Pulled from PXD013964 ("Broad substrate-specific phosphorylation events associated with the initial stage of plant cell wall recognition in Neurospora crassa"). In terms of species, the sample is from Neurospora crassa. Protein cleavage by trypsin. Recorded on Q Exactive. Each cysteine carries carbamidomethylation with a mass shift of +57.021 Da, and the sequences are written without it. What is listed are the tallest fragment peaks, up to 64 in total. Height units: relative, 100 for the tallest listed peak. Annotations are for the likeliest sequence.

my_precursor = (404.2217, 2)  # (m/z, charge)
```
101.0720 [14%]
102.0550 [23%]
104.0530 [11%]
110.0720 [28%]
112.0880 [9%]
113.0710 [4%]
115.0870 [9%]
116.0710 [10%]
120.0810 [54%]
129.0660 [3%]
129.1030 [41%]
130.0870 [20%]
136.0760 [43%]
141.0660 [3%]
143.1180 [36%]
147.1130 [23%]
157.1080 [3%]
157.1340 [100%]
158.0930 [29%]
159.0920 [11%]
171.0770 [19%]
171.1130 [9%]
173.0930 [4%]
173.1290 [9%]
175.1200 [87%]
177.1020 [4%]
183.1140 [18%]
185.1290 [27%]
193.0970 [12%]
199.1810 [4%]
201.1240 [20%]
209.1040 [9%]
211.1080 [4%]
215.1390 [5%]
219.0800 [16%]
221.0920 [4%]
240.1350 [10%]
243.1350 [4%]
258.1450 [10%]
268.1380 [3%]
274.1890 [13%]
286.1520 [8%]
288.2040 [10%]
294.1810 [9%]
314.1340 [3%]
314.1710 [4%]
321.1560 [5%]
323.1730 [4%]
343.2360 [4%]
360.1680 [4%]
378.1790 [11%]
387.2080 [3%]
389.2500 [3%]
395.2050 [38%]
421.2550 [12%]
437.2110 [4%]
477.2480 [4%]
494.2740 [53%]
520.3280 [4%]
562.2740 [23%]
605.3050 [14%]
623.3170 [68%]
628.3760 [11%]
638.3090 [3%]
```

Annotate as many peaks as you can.
imm. E 102.0550, imm. R-17 112.0880, imm. Y 136.0760, y(1)-18 157.1080, a(2) 157.1340, y(1)-17 158.0930, y(1) 175.1200, b(2) 185.1290, GY-28 internal 193.0970, LE-28 internal 215.1390, GY internal 221.0920, LE internal 243.1350, b(3) 314.1710, y(2)-17 321.1560, y(3)-17 378.1790, y(3) 395.2050, y(4)-17 477.2480, y(4) 494.2740, y(5)-18 605.3050, y(5) 623.3170

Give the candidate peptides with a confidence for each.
{"ALEVGYR": "probable, 95%"}

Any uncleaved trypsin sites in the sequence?
None were missed.